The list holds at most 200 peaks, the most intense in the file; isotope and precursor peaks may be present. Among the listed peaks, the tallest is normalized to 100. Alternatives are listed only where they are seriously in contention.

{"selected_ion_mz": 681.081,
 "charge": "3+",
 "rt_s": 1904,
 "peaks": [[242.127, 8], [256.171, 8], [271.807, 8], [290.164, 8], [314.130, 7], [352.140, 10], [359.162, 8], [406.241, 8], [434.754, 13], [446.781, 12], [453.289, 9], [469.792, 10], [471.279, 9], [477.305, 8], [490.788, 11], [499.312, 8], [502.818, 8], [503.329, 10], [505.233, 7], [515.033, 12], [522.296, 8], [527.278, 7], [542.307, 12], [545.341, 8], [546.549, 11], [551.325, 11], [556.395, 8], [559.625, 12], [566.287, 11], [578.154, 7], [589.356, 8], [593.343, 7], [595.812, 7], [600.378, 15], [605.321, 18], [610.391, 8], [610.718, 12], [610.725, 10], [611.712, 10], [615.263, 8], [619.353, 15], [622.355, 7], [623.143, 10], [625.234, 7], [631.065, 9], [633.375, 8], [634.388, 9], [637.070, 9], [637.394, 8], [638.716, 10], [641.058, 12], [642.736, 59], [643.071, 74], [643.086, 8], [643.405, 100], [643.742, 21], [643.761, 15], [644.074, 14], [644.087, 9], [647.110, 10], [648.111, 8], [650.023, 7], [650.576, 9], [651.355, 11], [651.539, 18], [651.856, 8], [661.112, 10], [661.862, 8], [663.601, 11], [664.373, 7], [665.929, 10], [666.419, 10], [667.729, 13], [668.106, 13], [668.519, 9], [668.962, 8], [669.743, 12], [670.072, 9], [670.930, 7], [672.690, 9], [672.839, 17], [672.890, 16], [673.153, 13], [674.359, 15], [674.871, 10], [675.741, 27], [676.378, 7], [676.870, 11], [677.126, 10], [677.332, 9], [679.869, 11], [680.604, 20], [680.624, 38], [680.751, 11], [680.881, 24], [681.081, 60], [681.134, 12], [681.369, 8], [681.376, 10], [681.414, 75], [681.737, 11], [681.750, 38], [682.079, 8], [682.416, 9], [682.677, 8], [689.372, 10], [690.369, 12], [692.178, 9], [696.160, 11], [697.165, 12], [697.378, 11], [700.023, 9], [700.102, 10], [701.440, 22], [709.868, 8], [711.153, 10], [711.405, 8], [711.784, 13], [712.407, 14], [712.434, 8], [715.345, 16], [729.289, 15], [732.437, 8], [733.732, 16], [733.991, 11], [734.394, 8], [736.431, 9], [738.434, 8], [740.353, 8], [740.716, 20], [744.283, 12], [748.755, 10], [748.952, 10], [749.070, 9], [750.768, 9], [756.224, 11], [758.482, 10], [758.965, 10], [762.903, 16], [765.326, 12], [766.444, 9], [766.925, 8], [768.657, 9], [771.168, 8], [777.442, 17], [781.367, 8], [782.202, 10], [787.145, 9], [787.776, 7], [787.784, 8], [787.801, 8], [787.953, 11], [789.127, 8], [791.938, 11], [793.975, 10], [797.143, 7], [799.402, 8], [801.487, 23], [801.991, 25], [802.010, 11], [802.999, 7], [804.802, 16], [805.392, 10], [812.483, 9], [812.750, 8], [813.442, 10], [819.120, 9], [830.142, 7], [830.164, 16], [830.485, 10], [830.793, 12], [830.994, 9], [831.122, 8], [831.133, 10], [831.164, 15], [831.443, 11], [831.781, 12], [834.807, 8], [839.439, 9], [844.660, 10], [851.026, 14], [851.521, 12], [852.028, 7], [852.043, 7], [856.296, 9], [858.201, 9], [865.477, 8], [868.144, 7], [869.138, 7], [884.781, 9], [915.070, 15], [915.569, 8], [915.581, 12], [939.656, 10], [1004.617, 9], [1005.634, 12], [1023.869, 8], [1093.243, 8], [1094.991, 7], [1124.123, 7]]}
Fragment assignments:
- 503.329: y4
- 1004.617: y8
- 502.818: y8²⁺
- 701.440: y12²⁺
- 801.487: y14²⁺ +SL
- 851.026: y15²⁺ +V
- 915.070: y16²⁺ +K
- 642.736: y17³⁺ +P
- 527.278: b5
- 711.405: b7 +LA
- 551.325: y9-NH3²⁺
- 622.355: b6-H2O
- 697.378: b13-NH3²⁺
- 643.071: y17³⁺ iso1
- 643.405: y17³⁺ iso2
- 643.742: y17³⁺ iso3
- 801.991: y14²⁺ iso1
- 851.521: y15²⁺ iso1
- 852.028: y15²⁺ iso2
- 915.569: y16²⁺ iso1
Candidate peptides:
1) DPKVSLAVLNPYIKRTVK - very likely
Modified residues: none
Calculated mass: 2040.2095 Da
From protein: ATP synthase peripheral stalk subunit OSCP, mitochondrial (Atp5po, Q9DB20)
Location: 71-88
Protein's organism: Mus musculus
Observed mass: 2040.221 Da

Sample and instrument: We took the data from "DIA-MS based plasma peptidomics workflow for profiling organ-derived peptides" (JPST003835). Sample organism: Mus musculus. The sample: material: liver; extract: endogenous peptide extract. Data were acquired on peptides that had not been treated with a protease. Acquired on timsTOF HT.